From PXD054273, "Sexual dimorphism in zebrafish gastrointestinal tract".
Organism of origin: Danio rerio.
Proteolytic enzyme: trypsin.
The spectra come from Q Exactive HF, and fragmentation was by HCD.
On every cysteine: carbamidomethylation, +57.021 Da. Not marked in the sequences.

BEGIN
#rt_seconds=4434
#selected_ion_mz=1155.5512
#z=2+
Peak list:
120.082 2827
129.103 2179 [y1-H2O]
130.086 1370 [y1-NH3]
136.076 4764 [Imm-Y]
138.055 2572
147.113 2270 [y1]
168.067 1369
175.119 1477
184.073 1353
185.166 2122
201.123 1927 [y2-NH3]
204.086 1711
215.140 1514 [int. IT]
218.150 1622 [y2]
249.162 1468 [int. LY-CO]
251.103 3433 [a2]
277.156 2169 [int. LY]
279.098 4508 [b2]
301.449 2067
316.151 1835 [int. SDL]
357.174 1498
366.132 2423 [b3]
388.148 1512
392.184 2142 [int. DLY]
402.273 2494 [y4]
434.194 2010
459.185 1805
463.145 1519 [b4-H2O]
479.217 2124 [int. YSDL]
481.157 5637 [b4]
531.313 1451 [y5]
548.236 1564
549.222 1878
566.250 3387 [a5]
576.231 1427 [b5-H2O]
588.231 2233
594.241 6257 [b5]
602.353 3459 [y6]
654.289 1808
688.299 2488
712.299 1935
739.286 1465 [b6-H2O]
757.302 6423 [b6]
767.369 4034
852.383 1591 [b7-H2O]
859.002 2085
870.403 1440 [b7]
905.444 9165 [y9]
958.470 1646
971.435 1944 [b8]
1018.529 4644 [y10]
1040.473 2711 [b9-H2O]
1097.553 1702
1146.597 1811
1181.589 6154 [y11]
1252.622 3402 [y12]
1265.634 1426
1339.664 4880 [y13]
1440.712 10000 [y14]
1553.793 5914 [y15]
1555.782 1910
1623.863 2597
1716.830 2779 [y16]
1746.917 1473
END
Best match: DYSDLYITSAYIGMDAEALAK, very high, 99%
Monoisotopic mass: 2309.0773 Da; Precursor error: +4.6 ppm; Explained intensity: 70%; Cleavages seen: 16 of 20; Organism: Danio rerio; Measured neutral mass: 2309.088 Da; Residues whose order the peaks leave open: D1-Y2, G13-D15, A18-L19